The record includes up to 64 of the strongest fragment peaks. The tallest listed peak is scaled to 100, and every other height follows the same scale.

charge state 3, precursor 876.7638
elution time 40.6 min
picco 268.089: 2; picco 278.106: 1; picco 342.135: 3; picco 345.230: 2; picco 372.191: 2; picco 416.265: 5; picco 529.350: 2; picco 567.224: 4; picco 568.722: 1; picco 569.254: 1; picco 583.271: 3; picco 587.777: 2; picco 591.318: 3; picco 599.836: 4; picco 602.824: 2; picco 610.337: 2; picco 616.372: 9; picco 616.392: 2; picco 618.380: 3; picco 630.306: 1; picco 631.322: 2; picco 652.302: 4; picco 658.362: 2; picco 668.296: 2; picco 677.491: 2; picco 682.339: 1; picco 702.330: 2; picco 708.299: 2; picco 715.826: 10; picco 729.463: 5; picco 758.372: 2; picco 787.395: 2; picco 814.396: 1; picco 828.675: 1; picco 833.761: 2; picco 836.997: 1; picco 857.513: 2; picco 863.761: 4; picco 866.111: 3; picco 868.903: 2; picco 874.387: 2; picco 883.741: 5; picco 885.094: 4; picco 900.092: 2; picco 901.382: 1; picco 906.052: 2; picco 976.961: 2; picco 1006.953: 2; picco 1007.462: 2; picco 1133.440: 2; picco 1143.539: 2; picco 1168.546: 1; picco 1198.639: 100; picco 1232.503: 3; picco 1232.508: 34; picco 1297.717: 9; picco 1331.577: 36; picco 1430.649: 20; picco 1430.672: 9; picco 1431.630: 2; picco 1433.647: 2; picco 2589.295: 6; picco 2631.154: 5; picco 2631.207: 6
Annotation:
y3: 345.23
y4: 416.27
y5: 529.35
y6: 616.37
y7: 729.46
y8: 857.51
y11: 1198.64
y11++: 599.84
y12: 1297.72
b9: 1133.44
b9++: 567.22
b10: 1232.51
b11: 1331.58
b12: 1430.65
b12++: 715.83
b17++: 1006.95
y11-NH3++: 591.32
internal-PDEQL: 583.27
b17++ iso1: 1007.46
Candidates:
1. MDEEDERVEVVVPDEQLSLAIGR	90%
Molecular formula: C110H182N30O42S | Monoisotopic mass: 2627.2749 Da | Bond coverage: 10 of 22 | Protein match: Transcription termination/antitermination protein NusA (nusA, A0A0H3C3M7) | Location: 307-329 | Observed mass: 2627.270 Da | Stretches of unproven order: M1-E9, P13-E15, I21-R23

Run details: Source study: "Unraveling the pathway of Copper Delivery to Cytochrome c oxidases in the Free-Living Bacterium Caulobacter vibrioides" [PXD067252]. Organism of origin: Caulobacter vibrioides NA1000. Conditions of this sample: strain: NA1000; material: whole cells. Proteins were cut into peptides with trypsin. Measured on timsTOF Pro.